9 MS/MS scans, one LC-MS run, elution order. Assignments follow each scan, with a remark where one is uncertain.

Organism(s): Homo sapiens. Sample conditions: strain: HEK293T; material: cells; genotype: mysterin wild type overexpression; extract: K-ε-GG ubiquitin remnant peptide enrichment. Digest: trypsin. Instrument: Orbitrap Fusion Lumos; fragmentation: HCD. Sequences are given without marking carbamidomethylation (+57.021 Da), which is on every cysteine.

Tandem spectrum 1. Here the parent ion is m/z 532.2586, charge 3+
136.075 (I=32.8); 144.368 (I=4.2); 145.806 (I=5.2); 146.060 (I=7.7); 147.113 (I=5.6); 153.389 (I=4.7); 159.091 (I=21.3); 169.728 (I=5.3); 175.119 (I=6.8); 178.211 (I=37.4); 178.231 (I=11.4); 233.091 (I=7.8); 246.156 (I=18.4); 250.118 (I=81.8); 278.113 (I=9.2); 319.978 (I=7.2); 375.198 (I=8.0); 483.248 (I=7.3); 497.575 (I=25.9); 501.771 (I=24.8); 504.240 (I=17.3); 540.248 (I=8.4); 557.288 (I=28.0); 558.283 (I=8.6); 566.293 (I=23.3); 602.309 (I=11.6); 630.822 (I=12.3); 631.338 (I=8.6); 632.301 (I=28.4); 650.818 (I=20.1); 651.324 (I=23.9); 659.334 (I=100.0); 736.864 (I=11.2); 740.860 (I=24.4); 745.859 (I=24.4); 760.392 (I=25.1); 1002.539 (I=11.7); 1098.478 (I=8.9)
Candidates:
1) NYWEK[+114.0429]KQEEAR (prob. 95%)
Elemental formula: C69H103N21O23
Calculated monoisotopic mass: 1593.7536 Da
Cleavages seen: 10 of 10
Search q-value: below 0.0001
From protein: Hepatocyte growth factor-regulated tyrosine kinase substrate (HGS, O14964)
Order not shown by the fragments: none
Explained peaks:
mz,ion
175.119,y1
246.156,y2
375.198,y3
504.240,y4
632.301,y5
760.392,y6
1002.539,y7
501.771,y7++
566.293,y8++
659.334,y9++
740.860,y10++
278.113,b2
557.288,y8-H2O++
650.818,y9-NH3++
250.118,a2
136.075,imm Y
159.091,imm W
651.324,y9-NH3++ isotope

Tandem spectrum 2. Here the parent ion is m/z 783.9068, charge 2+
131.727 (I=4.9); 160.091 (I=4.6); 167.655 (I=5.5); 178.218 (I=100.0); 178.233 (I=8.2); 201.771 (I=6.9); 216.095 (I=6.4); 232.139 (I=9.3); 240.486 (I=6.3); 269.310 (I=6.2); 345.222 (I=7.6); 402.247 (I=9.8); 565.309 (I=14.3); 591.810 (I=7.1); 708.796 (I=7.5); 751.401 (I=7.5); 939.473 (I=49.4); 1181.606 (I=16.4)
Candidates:
1) VASQK[+114.0429]GMSVYGLGR (prob. 99%)
Elemental formula: C66H111N21O21S
Calculated monoisotopic mass: 1565.7984 Da
Cleavages seen: 7 of 13
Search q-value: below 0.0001
From protein: Calponin-3 (CNN3, Q15417)
Order not shown by the fragments: V1-Q4, G6-M7, S8-V9, G13-R14
Explained peaks:
mz,ion
232.139,y2
345.222,y3
402.247,y4
565.309,y5
751.401,y7
939.473,y9
1181.606,y10
216.095,int. SQ

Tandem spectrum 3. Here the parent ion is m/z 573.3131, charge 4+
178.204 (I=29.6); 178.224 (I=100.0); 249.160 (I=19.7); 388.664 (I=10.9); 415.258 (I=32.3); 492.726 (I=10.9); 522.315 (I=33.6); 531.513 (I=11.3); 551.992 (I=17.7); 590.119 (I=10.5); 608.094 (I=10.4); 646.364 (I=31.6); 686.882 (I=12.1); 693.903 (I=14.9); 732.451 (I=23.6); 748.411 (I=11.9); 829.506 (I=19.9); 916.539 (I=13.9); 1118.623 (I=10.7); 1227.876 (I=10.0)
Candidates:
1) YLDNVVNK[+114.0429]QSVSPPIPHLR (prob. 60%)
Explained peaks:
mz,ion
522.315,y4
732.451,y6
829.506,y7
415.258,y7++
916.539,y8
249.160,a2

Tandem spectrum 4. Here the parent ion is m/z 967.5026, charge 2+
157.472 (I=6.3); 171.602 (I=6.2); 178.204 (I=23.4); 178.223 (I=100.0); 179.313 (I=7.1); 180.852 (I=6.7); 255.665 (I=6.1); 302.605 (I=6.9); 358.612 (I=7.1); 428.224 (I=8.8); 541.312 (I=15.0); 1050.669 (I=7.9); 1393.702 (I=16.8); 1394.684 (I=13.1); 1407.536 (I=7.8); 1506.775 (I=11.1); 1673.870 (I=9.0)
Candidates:
1) NAK[+114.0429]ISSLLEEQFQQGK (prob. 60%)
Explained peaks:
mz,ion
1393.702,y12
1506.775,y13
428.224,b3
541.312,b4

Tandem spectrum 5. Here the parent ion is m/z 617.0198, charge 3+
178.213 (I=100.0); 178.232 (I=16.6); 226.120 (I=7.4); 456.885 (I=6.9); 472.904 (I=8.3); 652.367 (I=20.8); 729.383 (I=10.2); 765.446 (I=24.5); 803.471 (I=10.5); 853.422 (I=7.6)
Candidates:
1) DKDKELLK[+114.0429]LTQYLK (prob. 80%)
2) DKDK[+114.0429]ELLKLTQYLK (prob. 5%)
From protein: Ubiquitin-like domain-containing CTD phosphatase 1 (UBLCP1, Q8WVY7)
Explained peaks for the leading candidate:
mz,ion
652.367,y5
765.446,y6
803.471,y12++
729.383,b6
226.120,b2-H2O

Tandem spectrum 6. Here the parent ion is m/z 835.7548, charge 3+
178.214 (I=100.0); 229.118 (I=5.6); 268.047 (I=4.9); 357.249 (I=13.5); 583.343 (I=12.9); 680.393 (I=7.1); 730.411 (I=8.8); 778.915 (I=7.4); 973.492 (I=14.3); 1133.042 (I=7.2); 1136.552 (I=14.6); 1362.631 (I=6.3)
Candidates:
1) NALK[+114.0429]QETEVELYNEFPEPIK (prob. 90%)
Elemental formula: C112H173N27O38
Calculated monoisotopic mass: 2504.2435 Da
Cleavages seen: 5 of 19
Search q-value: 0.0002
From protein: Ras-related protein Rab-7a (RAB7A, P51149)
Order not shown by the fragments: N1-L11, N13-E14, P16-E17, P18-K20
Explained peaks:
mz,ion
357.249,y3
583.343,y5
730.411,y6
973.492,y8
1136.552,y9

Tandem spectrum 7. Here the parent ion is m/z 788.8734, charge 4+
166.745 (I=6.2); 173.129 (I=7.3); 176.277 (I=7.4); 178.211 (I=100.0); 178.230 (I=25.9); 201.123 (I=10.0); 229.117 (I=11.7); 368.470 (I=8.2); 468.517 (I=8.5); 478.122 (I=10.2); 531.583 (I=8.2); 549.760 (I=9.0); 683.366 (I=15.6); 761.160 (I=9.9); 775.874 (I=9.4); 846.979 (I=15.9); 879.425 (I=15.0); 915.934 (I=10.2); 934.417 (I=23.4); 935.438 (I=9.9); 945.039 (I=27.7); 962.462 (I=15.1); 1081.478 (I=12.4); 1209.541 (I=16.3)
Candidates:
1) IDDFKAEDFQIEGYNPHPTIK[+114.0429]MEMAV (prob. 60%)
Explained peaks:
mz,ion
915.934,y15++
229.117,b2
934.417,b8
1081.478,b9
1209.541,b10
201.123,a2

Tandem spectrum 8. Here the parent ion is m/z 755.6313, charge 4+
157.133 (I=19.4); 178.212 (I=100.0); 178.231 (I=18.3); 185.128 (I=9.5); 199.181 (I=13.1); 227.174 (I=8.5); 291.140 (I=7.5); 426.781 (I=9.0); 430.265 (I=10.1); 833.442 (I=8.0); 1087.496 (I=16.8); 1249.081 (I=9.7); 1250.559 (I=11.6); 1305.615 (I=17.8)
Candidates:
1) AILILDNDGDRLFAK[+114.0429]YYDDTYPSVK (prob. 60%)
Explained peaks:
mz,ion
430.265,y4
1087.496,y9
1250.559,y10
185.128,b2
157.133,a2

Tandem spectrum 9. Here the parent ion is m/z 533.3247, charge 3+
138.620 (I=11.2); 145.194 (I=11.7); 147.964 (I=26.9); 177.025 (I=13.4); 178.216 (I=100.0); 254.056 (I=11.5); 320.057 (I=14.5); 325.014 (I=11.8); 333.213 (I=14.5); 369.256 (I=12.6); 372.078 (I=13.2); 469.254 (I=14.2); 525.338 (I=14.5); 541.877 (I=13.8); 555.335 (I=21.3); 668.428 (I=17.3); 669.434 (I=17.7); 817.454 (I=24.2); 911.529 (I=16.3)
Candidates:
1) RVIWLIGQWISVK (prob. 90%)
Elemental formula: C78H124N20O16
Calculated monoisotopic mass: 1596.9504 Da
Cleavages seen: 5 of 12
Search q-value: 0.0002
From protein: Importin-11 (IPO11, Q9UI26)
Order not shown by the fragments: R1-I3, G7-I10, S11-K13
Explained peaks:
mz,ion
333.213,y3
817.454,y7
369.256,b3
555.335,b4
668.428,b5